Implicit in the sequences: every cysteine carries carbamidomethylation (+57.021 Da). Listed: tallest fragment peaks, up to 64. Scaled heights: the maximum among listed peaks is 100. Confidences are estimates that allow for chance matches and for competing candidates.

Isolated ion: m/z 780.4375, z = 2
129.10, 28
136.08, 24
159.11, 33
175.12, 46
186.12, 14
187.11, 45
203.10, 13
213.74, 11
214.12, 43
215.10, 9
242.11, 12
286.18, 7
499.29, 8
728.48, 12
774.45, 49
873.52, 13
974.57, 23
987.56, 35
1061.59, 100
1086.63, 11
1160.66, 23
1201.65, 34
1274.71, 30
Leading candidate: SVVNVSTVGTSQIIR
Estimated probability: 0.90
Elemental formula: C66H118N20O23; Theoretical neutral mass: 1558.8679 Da; Cleavages seen: 8 of 14; Residues the ladder does not order: S1-V2, G9-I14
What each peak is: y(10)+ = 1061.59 | y(7)+ = 774.45 | y(1)+ = 175.12 | b(2)+ = 187.11 | int(VN) = 214.12 | a(2)+ = 159.11 | y(12)+ = 1274.71 | y(11)+ = 1160.66 | y(9)+ = 974.57 | int(VN-CO) = 186.12 | y(8)+ = 873.52 | b(5)+ = 499.29 | b(3)+ = 286.18

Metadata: The sample was obtained from Microbacterium sp. Sample details: strain: HG3. Proteins were digested with trypsin. The mass spectrometer was Q Exactive HF.